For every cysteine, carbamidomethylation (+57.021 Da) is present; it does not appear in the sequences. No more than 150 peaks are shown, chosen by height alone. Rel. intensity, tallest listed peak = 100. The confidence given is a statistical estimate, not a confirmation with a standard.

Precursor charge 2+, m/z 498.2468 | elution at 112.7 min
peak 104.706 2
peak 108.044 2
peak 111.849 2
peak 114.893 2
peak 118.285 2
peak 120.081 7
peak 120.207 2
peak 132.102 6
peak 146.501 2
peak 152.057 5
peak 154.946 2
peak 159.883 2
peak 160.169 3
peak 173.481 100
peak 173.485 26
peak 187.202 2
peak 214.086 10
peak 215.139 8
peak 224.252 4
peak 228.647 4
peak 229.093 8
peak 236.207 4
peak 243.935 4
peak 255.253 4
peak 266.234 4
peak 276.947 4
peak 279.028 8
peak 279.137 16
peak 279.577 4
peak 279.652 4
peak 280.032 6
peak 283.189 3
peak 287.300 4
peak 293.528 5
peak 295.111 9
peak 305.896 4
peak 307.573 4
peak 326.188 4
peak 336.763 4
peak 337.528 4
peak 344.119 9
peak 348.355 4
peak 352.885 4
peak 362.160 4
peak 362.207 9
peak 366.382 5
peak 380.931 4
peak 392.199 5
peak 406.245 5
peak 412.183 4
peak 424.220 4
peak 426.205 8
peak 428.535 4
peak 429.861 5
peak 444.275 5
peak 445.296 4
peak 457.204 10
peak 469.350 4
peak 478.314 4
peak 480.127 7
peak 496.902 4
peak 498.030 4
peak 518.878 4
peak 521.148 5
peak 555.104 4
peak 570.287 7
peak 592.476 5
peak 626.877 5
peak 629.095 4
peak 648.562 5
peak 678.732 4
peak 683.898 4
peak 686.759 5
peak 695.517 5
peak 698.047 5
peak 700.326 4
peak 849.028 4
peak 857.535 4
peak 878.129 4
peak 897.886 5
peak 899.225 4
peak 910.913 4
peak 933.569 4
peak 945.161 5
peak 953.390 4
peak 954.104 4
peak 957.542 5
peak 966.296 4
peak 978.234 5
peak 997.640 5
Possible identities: {"NNDLIFM[Oxidation]L": "90%"}
Molecular formula: C44H70N10O14S
Calculated mass: 994.4794 Da
Backbone bonds with an ion: 6 of 7
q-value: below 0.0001
From protein: Radial spoke head protein 9 homolog (RSP9, Q27YU5)
Location: 262-269
Observed mass: 994.479 Da
Residues the ladder does not order: none
Peak identities: 120.08 = imm F; 132.10 = y1; 215.14 = y2-CH4SO; 229.09 = b2; 279.14 = y2; 344.12 = b3; 362.21 = y3-CH4SO; 426.21 = y3; 457.20 = b4; 570.29 = b5; 700.33 = b6-NH3

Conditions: Biological source: Chlamydomonas reinhardtii. Sample conditions: material: soluble secretome of mating gametes; extract: SDS-PAGE gel slice, tryptic digest. Enzyme: trypsin. The instrument in this experiment was Orbitrap Fusion; ions were fragmented by HCD.